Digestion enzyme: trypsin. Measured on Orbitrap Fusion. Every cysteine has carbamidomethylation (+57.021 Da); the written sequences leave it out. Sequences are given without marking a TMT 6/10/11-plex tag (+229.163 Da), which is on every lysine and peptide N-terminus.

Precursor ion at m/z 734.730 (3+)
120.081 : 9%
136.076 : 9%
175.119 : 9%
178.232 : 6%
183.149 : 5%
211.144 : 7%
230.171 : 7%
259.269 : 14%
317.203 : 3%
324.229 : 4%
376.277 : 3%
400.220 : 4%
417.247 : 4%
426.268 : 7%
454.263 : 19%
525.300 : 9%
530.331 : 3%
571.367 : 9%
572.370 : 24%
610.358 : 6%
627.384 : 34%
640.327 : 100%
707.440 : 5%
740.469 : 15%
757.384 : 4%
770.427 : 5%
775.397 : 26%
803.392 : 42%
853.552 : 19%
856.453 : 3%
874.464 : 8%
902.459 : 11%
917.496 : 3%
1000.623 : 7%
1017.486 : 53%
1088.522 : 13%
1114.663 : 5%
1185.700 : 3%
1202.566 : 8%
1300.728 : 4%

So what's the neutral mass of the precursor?
2201.168 Da = 3 × (m/z − 1.00728).

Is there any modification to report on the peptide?
No, nothing to report.

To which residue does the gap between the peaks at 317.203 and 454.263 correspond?
The two peaks differ by 137.060; this matches histidine (H), residue mass 137.059.

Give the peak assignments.
120.08 [immonium F], 136.08 [immonium Y], 175.12 [y1], 183.15 [int(LP-CO)], 211.14 [int(LP)], 230.17 [tag ion], 317.20 [b1], 324.23 [int(LLP)], 400.22 [y3-NH3], 417.25 [y3], 426.27 [a2], 454.26 [b2], 525.30 [b3], 530.33 [y4], 610.36 [y5-NH3], 627.38 [y5], 640.33 [b4], 740.47 [y6], 775.40 [a5], 803.39 [b5], 853.55 [y7], 874.46 [a6], 902.46 [b6], 1000.62 [y8], 1017.49 [b7], 1088.52 [b8], 1114.66 [y9], 1185.70 [y10], 1202.57 [b9], 1300.73 [y11]

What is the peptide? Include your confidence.
SHADYVDANFLLPLLER
Conf.: very strong, 99%
Runners-up: none found

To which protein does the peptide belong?
UV DNA damage endonuclease (uvsE, P45864), residues 258 to 274.